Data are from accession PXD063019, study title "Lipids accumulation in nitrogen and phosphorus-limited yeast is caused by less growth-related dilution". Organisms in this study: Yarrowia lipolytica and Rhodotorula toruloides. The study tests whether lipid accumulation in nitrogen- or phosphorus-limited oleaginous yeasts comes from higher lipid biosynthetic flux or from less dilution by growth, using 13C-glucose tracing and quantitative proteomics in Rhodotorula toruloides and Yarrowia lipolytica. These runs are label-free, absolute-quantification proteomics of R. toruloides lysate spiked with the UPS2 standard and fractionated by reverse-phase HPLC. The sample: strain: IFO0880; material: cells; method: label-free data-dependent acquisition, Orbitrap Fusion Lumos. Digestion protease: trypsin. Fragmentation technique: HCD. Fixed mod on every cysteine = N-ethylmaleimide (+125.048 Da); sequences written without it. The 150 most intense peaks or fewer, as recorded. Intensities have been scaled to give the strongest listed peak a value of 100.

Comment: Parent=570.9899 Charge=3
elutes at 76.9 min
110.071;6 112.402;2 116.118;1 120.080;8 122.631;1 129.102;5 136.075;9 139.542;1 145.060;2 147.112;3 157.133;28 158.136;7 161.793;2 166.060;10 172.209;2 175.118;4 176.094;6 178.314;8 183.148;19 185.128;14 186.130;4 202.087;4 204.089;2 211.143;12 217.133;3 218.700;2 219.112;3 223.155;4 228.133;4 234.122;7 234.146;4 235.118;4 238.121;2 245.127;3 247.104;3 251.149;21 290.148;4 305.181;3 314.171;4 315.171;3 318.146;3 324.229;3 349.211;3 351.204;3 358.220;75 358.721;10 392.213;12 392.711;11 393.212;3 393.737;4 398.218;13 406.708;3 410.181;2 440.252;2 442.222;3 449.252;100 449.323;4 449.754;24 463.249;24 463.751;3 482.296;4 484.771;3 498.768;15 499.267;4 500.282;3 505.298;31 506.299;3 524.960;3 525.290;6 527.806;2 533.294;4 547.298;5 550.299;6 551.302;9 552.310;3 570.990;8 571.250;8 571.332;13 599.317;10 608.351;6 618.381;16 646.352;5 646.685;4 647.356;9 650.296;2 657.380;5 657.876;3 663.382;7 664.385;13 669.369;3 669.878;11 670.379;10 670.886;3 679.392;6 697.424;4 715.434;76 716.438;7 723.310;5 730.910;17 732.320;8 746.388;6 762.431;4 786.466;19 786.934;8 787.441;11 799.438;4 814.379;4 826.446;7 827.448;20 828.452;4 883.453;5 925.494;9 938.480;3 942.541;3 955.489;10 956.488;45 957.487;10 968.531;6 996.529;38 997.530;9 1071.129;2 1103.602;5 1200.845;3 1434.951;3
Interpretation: IHFPLAT[Dehydrated]YAPIISASK
Estimated confidence: very likely, 90%
Mods: dehydration on T7
Molecular formula: C83H127N19O20
Precursor mass error: -1.5 ppm
Intensity explained: 55%
Backbone bonds with an ion: 14 of 15
Observed mass: 1709.948 Da
Assignments: 110.071 -> imm H, 120.080 -> imm F, 129.102 -> y1-H2O, 136.075 -> imm Y, 147.112 -> y1, 157.133 -> int LA-CO, 158.136 -> int LA-CO 13C, 183.148 -> int PL-CO, 185.128 -> int LA, 186.130 -> int LA 13C, 211.143 -> int PL, 217.133 -> int FP-CO, 223.155 -> a2, 234.146 -> y2, 245.127 -> int FP, 251.149 -> b2, 305.181 -> y3, 318.146 -> int AT[Dehydrated]Y, 324.229 -> int PII, 349.211 -> y7-H2O++, 358.220 -> y7++, 358.721 -> y7++ 13C, 392.213 -> y4, 393.737 -> y8++, 398.218 -> b3, 463.249 -> b8++, 463.751 -> b8++ 13C, 482.296 -> int PIISA, 498.768 -> b9++, 499.267 -> b9++ 13C, 505.298 -> y5, 506.299 -> y5 13C, 533.294 -> y15+++, 547.298 -> b10++, 570.990 -> prec+++, 599.317 -> int PLAT[Dehydrated]YA, 608.351 -> b5, 618.381 -> y6, 657.380 -> y13++, 657.876 -> y13++ 13C, 679.392 -> b6, 697.424 -> y7-H2O, 715.434 -> y7, 716.438 -> y7 13C, 730.910 -> y14++, 762.431 -> b7, 786.466 -> y8, 799.438 -> y15++, 925.494 -> b8, 968.531 -> a9, 996.529 -> b9, 997.530 -> b9 13C, 1103.602 -> y11